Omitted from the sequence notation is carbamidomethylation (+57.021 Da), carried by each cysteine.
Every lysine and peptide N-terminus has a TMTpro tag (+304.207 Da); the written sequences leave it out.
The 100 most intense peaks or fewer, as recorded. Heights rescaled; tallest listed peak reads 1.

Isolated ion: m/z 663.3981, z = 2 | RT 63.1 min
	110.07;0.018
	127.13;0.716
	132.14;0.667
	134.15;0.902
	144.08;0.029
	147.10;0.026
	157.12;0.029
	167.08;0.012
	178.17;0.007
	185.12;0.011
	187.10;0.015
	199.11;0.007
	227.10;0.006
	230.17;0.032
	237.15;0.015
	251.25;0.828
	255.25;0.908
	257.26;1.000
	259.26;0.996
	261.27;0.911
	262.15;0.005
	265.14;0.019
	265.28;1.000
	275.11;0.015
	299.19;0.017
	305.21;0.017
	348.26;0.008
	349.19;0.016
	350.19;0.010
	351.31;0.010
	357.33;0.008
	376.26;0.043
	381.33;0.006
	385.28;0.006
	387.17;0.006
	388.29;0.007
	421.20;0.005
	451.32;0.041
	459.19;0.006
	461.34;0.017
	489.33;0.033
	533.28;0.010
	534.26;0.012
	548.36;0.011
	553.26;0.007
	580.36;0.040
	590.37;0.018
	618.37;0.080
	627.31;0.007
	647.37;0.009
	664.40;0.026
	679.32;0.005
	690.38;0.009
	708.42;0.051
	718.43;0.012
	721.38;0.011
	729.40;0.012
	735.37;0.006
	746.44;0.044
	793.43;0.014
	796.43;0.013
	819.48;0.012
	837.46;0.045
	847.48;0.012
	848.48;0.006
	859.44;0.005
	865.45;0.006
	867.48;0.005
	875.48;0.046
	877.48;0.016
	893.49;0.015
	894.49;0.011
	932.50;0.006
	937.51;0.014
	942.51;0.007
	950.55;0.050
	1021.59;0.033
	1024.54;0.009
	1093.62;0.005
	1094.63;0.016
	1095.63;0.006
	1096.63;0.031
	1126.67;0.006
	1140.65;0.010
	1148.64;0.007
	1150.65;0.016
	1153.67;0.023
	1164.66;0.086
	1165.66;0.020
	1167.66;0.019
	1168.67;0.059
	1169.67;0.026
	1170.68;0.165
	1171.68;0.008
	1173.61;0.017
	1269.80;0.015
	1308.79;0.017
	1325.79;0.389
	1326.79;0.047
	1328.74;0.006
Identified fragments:
- 134.15: tag reporter
- 127.13: tag reporter
- 132.14: tag reporter
- 1325.79: prec
- 618.37: b3
- 708.42: y4
- 950.55: y6
- 1326.79: prec M+1
- 875.48: b6
- 837.46: y5
- 746.44: b5
- 376.26: b1
- 451.32: y1
- 580.36: y2
- 489.33: b2
- 461.34: a2
- 305.21: tag ion
- 847.48: a6
- 348.26: a1
- 848.48: a6 M+1
Proposed peptides:
1. ALEAGEK (confidence 0.50)

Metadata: The sample was obtained from Cricetulus griseus. Digestion: trypsin. MS used: timsTOF Pro.